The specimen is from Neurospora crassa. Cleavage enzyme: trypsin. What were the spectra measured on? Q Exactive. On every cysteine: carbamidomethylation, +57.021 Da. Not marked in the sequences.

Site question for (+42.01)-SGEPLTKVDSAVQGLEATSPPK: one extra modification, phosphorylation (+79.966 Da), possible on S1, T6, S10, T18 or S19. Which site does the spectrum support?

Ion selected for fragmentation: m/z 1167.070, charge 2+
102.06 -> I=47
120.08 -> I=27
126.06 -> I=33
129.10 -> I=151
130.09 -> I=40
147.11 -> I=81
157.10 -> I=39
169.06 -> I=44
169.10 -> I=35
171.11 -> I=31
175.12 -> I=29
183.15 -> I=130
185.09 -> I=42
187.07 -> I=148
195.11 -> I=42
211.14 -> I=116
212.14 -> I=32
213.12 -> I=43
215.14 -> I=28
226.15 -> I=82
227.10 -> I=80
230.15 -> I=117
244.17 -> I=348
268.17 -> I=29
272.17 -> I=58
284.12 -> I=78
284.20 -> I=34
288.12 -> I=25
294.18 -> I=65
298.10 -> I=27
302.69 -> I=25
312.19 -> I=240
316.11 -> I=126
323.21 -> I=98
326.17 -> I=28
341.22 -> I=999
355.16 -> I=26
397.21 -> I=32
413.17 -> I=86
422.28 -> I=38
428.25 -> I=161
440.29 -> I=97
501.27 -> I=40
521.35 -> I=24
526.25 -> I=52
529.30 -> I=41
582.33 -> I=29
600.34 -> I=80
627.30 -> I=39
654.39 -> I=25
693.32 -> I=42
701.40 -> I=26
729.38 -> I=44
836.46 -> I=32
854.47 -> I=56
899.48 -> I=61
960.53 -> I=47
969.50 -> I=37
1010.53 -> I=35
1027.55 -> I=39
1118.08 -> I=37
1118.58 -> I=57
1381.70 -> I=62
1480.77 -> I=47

The assignment to S10 agrees with b_6+ at 627.30, b_8+ at 854.47 and b_9+ at 969.50, while the assignment to T6 does not. The site that agrees with y_6+ at 600.34, y_7+ at 729.38 and y_9+ at 899.48 is S10 and not T18. Checked against b_2+ at 187.07, b_3+ at 316.11 and b_4+ at 413.17: S10 fits, no fit for S1. The modification sits at S10, so the peptide is (+42.01)-SGEPLTKVDS(+79.97)AVQGLEATSPPK.

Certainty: high, 99%
Peak labels: 102.06 a_1+; 129.10 y_1-H2O+; 130.09 y_1-NH3+; 147.11 y_1+; 157.10 internal-SP-CO; 169.06 b_2-H2O+; 171.11 internal-AV; 183.15 internal-PL-CO; 185.09 internal-SP; 187.07 b_2+; 195.11 internal-PP; 211.14 internal-PL; 212.14 internal-TK-H2O; 215.14 internal-LT; 226.15 y_2-H2O+; 227.10 internal-EP; 230.15 internal-TK; 244.17 y_2+; 284.12 internal-GEP; 288.12 a_3+; 294.18 internal-PLT-H2O; 298.10 b_3-H2O+; 312.19 internal-PLT; 316.11 b_3+; 323.21 y_3-H2O+; 341.22 y_3+; 397.21 internal-GEPL; 413.17 b_4+; 428.25 y_4+; 440.29 internal-PLTK; 526.25 b_5+; 529.30 y_5+; 582.33 y_6-H2O+; 600.34 y_6+; 627.30 b_6+; 729.38 y_7+; 836.46 b_8-H2O+; 854.47 b_8+; 899.48 y_9+; 960.53 y_19-H3PO4++; 969.50 b_9+; 1010.53 y_10-NH3+; 1027.55 y_10+; 1118.08 prec-H3PO4++; 1118.58 prec-H3PO4++ M+1; 1381.70 y_14-H3PO4+; 1480.77 y_15-H3PO4+